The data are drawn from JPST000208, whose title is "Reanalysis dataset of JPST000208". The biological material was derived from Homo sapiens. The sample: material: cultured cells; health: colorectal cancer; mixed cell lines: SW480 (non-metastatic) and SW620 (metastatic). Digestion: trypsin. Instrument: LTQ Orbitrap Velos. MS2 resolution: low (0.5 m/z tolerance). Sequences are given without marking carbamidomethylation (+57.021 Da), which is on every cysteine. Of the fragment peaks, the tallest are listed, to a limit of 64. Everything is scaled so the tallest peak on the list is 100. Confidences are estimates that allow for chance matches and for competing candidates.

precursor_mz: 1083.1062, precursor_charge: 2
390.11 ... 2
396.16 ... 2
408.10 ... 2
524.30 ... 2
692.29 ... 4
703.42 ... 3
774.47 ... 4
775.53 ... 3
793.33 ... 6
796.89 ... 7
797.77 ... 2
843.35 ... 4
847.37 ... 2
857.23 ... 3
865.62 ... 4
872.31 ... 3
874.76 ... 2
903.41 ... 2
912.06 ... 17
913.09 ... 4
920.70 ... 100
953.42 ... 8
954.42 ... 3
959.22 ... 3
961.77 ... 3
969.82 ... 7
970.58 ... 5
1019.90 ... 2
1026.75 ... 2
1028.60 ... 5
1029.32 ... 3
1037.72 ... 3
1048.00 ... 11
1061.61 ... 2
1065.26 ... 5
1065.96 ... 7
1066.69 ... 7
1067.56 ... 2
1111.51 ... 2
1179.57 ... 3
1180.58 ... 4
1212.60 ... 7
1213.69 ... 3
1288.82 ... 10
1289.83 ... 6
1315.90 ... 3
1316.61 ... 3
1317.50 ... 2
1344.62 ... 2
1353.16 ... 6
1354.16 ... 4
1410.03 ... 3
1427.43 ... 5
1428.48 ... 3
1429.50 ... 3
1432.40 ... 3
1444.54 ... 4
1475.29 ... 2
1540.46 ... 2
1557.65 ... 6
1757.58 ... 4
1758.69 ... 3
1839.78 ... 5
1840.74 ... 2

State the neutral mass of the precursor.
2164.198 Da. Working: subtract the proton mass 1.00728 from the m/z, then multiply by 2.

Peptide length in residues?
19 residues.

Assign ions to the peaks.
408.10 [y3 +CTK], 692.29 [y6 +GNL], 793.33 [y7 +T], 953.42 [y8 +C], 1179.57 [y10 +IL], 1316.61 [y11 +H], 1444.54 [y12 +Q], 1557.65 [y13 +I], 843.35 [y14²⁺ +K], 1839.78 [y16 +PG], 920.70 [y16²⁺], 1212.60 [b11], 390.11 [y3-H2O], 703.42 [b7-H2O], 954.42 [y8 M+1], 1213.69 [b11 M+1], 1317.50 [y11 M+1], 1840.74 [y16 M+1]

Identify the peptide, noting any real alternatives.
LLVPGKIQHILCTGNLCTK (99%)

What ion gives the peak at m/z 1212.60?
m/z 1212.60 represents b11, namely the first 11 residues (LLVPGKIQHIL), charge 1+.

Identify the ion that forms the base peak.
m/z 920.70 represents y16²⁺, namely the last 16 residues (PGKIQHILCTGNLCTK), charge 2+.

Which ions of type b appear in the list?
b11.